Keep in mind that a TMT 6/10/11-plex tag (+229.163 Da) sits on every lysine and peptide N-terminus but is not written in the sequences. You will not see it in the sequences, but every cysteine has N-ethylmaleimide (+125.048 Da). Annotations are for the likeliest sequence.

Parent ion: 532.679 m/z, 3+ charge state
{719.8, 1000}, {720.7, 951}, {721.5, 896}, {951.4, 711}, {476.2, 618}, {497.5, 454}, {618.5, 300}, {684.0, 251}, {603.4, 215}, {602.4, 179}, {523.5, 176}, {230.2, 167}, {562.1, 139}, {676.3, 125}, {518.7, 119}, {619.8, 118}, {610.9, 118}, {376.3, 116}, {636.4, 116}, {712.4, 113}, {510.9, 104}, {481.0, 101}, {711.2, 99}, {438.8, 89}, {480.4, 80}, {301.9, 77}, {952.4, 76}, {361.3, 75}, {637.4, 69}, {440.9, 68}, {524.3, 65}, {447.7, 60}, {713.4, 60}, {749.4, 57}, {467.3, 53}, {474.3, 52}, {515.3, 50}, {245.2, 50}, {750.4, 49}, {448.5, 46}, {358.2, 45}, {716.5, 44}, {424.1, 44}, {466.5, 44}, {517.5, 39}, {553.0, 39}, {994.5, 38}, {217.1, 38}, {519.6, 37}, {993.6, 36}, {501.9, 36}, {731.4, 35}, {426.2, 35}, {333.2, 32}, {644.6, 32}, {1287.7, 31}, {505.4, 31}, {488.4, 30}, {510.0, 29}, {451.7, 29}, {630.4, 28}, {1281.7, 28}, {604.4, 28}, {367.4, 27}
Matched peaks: 333.2 is a1 | 361.3 is b1 | 367.4 is y2^2 | 376.3 is y1 | 440.9 is y3^2 | 474.3 is b2 | 497.5 is y4^2 | 562.1 is y5^2 | 603.4 is b3 | 604.4 is b3 isotope | 610.9 is b6^2 | 618.5 is y6^2 | 993.6 is y4
First choice: MLELFKK
Estimated probability: 99%
Formula: C67[13C]12H133N12[15N]3O16S
Calculated mass: 1595.0089 Da
Explained intensity: 18%
Cleavages seen: 6 of 6
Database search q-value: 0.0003
Protein's organism: Mus musculus
Residues the ladder does not order: none

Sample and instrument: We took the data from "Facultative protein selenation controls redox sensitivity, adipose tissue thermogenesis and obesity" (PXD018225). The sample was sourced from Mus musculus. Tissue homogenized with TCEP and iodoacetamide or NEM alkylation, LysC/trypsin digestion, C18 SPE; nanoLC C18 180 min gradient, data-dependent MS/MS on Orbitrap (Fusion/Velos), some experiments with TMT SPS-MS3 quantitation. The peptides result from digestion with trypsin. Acquisition: CID on LTQ Orbitrap Velos. Fragment m/z values are accurate only to about 0.5.